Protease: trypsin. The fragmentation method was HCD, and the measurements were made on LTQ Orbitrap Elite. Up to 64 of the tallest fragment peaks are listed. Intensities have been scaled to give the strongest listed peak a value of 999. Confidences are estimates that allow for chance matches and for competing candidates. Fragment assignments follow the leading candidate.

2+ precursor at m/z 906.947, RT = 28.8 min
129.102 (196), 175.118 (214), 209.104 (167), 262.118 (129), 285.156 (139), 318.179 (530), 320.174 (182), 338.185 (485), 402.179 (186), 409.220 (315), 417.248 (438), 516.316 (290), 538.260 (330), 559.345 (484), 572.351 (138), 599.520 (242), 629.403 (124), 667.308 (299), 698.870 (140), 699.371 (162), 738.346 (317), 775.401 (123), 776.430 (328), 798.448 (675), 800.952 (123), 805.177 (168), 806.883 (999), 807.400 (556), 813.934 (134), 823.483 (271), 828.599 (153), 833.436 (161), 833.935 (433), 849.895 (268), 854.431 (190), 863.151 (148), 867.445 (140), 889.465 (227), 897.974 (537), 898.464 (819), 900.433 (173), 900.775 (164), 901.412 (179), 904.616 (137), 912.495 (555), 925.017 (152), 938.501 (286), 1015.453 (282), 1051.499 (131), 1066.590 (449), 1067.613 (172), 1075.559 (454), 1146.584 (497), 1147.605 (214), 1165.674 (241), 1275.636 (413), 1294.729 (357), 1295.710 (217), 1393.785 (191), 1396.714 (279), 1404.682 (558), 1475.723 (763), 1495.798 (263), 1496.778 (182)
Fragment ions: 175.118 y1, 209.104 internal HA, 320.174 b3-H2O, 338.185 b3, 409.220 b4, 538.260 b5, 572.351 y5, 667.308 b6, 738.346 b7, 798.448 y7, 806.883 y14++, 854.431 y15-H2O++, 901.412 b8, 912.495 y8, 1015.453 b9, 1075.559 y9, 1146.584 y10, 1275.636 y11, 1404.682 y12, 1475.723 y13
Top candidate: SLHAEEAYNPEGLVQR 0.99
PTMs: none | Calculated mass: 1811.8802 Da | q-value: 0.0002